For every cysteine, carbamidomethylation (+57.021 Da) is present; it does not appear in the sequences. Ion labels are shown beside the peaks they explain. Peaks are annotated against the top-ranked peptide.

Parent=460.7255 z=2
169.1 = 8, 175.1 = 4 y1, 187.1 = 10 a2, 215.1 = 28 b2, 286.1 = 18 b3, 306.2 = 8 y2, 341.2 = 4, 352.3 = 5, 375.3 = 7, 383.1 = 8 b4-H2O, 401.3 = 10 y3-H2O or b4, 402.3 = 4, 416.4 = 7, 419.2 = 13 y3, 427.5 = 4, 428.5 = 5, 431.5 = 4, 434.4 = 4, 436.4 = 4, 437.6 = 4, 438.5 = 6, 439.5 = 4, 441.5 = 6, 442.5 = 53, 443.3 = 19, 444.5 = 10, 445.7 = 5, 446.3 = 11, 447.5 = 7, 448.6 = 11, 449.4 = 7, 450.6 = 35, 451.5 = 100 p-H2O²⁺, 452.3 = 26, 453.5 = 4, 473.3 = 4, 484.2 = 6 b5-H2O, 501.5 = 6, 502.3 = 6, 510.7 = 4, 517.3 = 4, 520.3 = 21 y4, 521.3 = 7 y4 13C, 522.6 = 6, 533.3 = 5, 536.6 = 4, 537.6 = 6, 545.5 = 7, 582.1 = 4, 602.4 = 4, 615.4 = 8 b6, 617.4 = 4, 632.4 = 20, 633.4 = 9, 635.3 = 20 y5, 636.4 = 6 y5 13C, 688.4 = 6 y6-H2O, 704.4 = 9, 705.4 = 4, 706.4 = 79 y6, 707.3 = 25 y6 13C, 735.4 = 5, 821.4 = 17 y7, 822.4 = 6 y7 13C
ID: VDADTLMR - 0.99
Formula: C37H65N11O14S
Precursor mass error: -7.5 ppm
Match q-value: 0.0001
Neutral mass: 919.436 Da
Residues the ladder does not order: none

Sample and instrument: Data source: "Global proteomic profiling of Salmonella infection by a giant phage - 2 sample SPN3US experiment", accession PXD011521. Peptides were produced with trypsin as the protease. The mass spectrometer used for acquisition was LTQ Orbitrap Velos. Fragment masses are of low resolution, good to about 0.5 m/z.